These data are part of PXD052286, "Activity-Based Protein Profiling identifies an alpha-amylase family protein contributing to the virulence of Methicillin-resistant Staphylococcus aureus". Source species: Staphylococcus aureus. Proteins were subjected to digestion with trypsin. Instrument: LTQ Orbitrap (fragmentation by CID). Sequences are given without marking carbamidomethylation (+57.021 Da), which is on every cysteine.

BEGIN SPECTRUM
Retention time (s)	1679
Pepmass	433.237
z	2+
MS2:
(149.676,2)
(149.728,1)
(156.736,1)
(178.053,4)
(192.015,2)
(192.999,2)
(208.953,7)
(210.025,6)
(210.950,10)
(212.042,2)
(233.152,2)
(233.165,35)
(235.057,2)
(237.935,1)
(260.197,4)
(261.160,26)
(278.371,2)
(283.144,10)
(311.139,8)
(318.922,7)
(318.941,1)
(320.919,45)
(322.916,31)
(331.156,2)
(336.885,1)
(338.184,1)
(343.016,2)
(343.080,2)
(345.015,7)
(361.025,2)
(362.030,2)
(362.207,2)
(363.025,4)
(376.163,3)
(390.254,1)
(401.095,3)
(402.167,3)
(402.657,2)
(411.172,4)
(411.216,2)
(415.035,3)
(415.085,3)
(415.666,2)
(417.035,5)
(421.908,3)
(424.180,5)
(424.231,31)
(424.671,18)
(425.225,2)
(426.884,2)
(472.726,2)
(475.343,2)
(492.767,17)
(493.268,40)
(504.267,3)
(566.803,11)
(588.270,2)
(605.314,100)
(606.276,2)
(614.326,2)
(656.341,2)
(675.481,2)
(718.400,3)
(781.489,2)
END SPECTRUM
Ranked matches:
1. FITDELK | likely
Observed mass: 864.459 Da
Labelled peaks: 233.165 (a2) | 260.197 (y2) | 261.160 (b2) | 362.207 (b3) | 424.231 (precursor-H2O++) | 504.267 (y4) | 588.270 (b5-H2O) | 605.314 (y5) | 606.276 (b5) | 718.400 (y6)